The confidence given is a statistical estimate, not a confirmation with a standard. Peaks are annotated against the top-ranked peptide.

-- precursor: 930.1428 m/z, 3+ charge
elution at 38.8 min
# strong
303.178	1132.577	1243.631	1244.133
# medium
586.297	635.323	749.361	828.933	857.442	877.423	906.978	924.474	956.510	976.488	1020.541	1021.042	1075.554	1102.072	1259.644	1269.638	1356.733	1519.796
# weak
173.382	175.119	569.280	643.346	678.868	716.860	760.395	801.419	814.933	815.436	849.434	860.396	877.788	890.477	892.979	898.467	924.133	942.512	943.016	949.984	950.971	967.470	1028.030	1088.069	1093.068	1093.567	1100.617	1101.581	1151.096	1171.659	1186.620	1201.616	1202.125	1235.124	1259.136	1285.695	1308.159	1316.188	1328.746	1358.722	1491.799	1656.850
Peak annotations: y1 = 175.12 | y2 = 303.18 | y5 = 586.30 | y11(2+) = 635.32 | b12(2+) = 643.35 | b13(2+) = 678.87 | y12(2+) = 716.86 | y6 = 749.36 | b14(2+) = 760.40 | b15(2+) = 828.93 | b16(2+) = 857.44 | y7-NH3 = 860.40 | y7 = 877.42 | b8 = 890.48 | b17-NH3(2+) = 898.47 | b17(2+) = 906.98 | prec-H2O(3+) = 924.13 | prec-NH3(3+) = 924.47 | y17(2+) = 949.98 | b18(2+) = 956.51 | y8 = 976.49 | b19(2+) = 1020.54 | b19(2+) iso1 = 1021.04 | y18(2+) = 1028.03 | y9 = 1075.55 | b20-H2O(2+) = 1093.07 | b20-NH3(2+) = 1093.57 | b10 = 1100.62 | b20(2+) = 1102.07 | y10 = 1132.58 | y20(2+) = 1151.10 | b11 = 1171.66 | y21(2+) = 1201.62 | y21(2+) iso1 = 1202.13 | b23-NH3(2+) = 1235.12 | b23(2+) = 1243.63 | b23(2+) iso1 = 1244.13 | y22(2+) = 1259.14 | y22(2+) iso1 = 1259.64 | y11 = 1269.64 | b12 = 1285.70 | b13 = 1356.73 | a14 = 1491.80 | b14 = 1519.80 | b15 = 1656.85
Best hit: SALDTVFRPLANAYHGVVQYPADQR [firm, 99%]
Mods: none | Error: -1.0 ppm | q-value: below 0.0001 | From protein: Cell shape-determining protein MreC (mreC, A0A0D8FXX3) | Location: 50-74 | Protein's organism: Ferrimicrobium acidiphilum | Precursor neutral mass: 2787.407 Da | Residues whose order the peaks leave open: S1-L3, V6-F7, P9-L10, P21-D23

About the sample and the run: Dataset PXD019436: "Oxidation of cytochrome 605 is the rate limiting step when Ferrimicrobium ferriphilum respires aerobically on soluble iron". Organism(s): Ferrimicrobium acidiphilum DSM 19497. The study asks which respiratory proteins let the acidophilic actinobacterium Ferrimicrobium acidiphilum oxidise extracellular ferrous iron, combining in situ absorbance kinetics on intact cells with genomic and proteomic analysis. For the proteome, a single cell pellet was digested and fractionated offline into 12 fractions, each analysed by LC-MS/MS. Sample details: strain: DSM 19497; material: cells. Proteins were subjected to digestion with trypsin. Fragmentation: HCD; instrument: Orbitrap Fusion.